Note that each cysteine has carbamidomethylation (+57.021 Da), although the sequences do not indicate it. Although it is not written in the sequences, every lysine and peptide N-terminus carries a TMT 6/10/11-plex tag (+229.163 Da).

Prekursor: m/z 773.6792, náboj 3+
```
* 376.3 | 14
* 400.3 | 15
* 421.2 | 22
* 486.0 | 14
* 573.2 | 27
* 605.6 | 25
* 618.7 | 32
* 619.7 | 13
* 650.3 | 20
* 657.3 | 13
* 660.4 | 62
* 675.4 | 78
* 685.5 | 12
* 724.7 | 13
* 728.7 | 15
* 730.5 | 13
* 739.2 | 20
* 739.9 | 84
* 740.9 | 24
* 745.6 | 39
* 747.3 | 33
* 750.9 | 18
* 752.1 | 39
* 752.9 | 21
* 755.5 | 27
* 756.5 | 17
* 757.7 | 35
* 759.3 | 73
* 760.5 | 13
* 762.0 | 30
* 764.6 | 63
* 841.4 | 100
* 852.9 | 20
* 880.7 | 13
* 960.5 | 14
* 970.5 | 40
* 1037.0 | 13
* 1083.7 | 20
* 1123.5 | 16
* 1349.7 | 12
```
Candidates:
#1 CEDVDDCILEPSPCPQR: 0.90
PTMs: only the fixed ones
Calculated mass: 2318.0180 Da
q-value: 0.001
Protein match: Thrombomodulin (THBD, P07204)
Position in protein: 323-339
Species: Homo sapiens
Neutral mass: 2318.016 Da
Order not shown by the fragments: C1-C7, P11-S12, P15-R17
Interpreted peaks:
```
* 376.3 | 14 ?
* 400.3 | 15 y3
* 421.2 | 22 ?
* 486.0 | 14 y8²⁺
* 573.2 | 27 ?
* 605.6 | 25 ?
* 618.7 | 32 b8²⁺
* 619.7 | 13 ?
* 650.3 | 20 ?
* 657.3 | 13 y5
* 660.4 | 62 ?
* 675.4 | 78 b9²⁺
* 685.5 | 12 ?
* 724.7 | 13 ?
* 728.7 | 15 ?
* 730.5 | 13 ?
* 739.2 | 20 ?
* 739.9 | 84 b10²⁺
* 740.9 | 24 ?
* 745.6 | 39 ?
* 747.3 | 33 ?
* 750.9 | 18 ?
* 752.1 | 39 ?
* 752.9 | 21 ?
* 755.5 | 27 ?
* 756.5 | 17 ?
* 757.7 | 35 ?
* 759.3 | 73 ?
* 760.5 | 13 ?
* 762.0 | 30 ?
* 764.6 | 63 ?
* 841.4 | 100 y7
* 852.9 | 20 ?
* 880.7 | 13 b13²⁺
* 960.5 | 14 b14²⁺
* 970.5 | 40 y8
* 1037.0 | 13 ?
* 1083.7 | 20 y9
* 1123.5 | 16 b7
* 1349.7 | 12 b9
```

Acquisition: The sample was obtained from Homo sapiens. For digestion, trypsin was used. Run on Orbitrap Fusion Lumos, fragmented with CID. MS2 resolution: low (0.5 m/z tolerance).